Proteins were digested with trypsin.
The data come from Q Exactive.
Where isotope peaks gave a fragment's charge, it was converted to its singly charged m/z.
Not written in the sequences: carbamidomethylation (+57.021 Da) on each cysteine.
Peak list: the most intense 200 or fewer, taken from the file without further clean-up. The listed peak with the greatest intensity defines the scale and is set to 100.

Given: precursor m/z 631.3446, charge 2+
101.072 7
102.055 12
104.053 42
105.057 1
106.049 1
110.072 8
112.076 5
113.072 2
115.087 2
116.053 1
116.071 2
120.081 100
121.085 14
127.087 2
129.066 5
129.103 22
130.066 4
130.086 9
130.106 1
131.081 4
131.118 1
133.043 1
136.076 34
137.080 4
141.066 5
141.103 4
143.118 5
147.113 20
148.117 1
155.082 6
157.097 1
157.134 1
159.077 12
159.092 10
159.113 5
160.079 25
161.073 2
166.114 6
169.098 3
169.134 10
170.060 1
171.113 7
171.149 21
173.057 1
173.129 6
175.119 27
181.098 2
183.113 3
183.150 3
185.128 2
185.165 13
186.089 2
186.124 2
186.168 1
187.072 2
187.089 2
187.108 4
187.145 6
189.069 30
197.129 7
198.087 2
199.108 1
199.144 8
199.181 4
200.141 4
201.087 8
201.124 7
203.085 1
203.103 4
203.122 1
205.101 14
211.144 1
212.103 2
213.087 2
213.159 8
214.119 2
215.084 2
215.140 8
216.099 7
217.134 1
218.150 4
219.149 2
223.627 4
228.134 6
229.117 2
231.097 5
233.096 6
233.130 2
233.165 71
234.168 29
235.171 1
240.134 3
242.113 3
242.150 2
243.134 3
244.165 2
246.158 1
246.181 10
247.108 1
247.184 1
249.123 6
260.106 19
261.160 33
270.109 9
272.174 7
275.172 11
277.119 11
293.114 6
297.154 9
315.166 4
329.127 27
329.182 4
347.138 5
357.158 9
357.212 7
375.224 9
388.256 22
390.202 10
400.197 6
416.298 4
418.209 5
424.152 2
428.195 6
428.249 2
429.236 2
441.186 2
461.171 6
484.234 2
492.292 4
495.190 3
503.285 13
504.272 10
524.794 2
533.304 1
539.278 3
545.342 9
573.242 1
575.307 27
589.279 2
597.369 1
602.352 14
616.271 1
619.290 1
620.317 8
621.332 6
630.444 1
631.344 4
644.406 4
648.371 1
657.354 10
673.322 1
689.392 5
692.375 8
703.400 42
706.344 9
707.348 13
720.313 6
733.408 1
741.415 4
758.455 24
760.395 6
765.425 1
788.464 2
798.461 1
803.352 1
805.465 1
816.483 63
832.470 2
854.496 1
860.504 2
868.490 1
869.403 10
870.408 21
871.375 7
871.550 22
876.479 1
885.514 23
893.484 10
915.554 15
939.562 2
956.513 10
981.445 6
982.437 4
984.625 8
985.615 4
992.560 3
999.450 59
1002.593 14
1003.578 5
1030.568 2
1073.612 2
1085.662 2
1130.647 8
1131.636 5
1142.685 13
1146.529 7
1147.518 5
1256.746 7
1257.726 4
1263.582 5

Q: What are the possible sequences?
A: MGASVLTVDLGAK, 0.99

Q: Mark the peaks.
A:
104.053  M immonium
105.057  M immonium isotope
129.103  y(1)-H2O
130.086  y(1)-NH3
130.106  y(1)-H2O isotope
147.113  y(1)
148.117  y(1) isotope
161.073  a(2)
189.069  b(2)
198.087  int GAS-H2O
200.141  y(2)-H2O
201.124  y(2)-NH3
216.099  int GAS
218.150  y(2)
242.150  int LGA
260.106  b(3)
275.172  y(3)
315.166  int GASV
329.127  b(4)-H2O
347.138  b(4)
388.256  y(4)
428.195  b(5)-H2O
429.236  int LTVD
503.285  y(5)
602.352  y(6)
631.344  precursor++
703.400  y(7)
816.483  y(8)
915.554  y(9)
1002.593  y(10)
1073.612  y(11)
1130.647  y(12)

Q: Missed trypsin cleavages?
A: None.

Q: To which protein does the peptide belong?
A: Uncharacterized protein (Tb11.02.0380, Q386M5), residues 279 to 291.

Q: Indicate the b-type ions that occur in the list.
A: b2, b3 and b4.